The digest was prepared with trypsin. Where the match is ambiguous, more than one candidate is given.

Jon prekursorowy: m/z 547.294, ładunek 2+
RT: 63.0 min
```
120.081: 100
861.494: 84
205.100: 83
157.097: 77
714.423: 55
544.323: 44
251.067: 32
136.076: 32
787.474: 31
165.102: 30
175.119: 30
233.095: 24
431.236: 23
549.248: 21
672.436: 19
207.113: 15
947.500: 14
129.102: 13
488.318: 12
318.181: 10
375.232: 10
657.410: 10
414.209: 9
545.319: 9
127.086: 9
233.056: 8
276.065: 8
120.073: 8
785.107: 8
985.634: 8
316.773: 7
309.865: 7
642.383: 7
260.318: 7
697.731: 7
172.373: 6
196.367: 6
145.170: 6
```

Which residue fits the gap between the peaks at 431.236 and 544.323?
Gap: 113.087 | Match: leucine or isoleucine (L/I) | Residue mass: 113.084

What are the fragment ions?
y1 +R 175.119
y4 +NAA 431.236
y5 +I 544.323
y6 +I 657.410
y7 +G 714.423
y8 +F 861.494
b2 +TM 233.095
y4-NH3 414.209
a2 205.100
FGI internal 318.181
immonium F 120.081

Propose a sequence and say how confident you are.
1. TMFGIINAAR: confident

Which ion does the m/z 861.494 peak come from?
The signal at m/z 861.494 is annotated y8: the last 8 residues (FGIINAAR), charge 1+.